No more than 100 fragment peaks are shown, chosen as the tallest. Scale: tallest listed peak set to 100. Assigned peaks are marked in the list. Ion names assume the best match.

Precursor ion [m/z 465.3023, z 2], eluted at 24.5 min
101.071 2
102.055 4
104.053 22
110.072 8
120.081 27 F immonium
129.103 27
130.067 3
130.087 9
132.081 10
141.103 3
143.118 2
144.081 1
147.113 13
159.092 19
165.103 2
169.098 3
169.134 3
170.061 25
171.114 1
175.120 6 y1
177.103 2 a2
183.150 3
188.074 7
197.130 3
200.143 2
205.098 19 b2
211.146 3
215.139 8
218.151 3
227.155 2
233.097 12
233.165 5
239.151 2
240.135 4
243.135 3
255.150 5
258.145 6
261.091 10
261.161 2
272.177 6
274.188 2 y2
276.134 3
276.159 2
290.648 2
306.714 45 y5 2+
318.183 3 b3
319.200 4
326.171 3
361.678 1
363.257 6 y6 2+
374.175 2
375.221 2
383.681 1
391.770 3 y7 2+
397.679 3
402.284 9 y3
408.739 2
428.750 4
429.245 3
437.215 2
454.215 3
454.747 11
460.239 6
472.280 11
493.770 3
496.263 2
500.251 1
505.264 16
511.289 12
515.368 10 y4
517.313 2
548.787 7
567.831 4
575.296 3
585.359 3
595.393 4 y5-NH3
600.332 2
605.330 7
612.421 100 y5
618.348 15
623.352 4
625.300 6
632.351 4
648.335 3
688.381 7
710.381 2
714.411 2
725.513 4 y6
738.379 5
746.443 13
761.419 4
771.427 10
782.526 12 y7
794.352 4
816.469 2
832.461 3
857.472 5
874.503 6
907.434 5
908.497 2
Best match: FGLPLKVR (prob. 99%)
Monoisotopic mass: 928.5858 Da
Precursor error: +4.5 ppm
Bonds covered: 7 of 7
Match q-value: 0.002

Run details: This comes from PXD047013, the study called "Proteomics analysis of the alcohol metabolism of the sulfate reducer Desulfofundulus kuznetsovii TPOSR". Source organism: Desulfofundulus sp. TPOSR. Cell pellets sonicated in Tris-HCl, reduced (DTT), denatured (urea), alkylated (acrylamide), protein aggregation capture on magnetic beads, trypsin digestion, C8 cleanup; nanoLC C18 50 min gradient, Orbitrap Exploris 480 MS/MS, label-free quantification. The sample: strain: TPOSR (DSM 110707); genome: GCF_011393055.1; material: cells; treatment: lactate (20 mM) as electron donor; time: mid-exponential phase. The proteins underwent trypsin digestion. The instrument was Orbitrap Exploris 480, and the fragmentation method was HCD.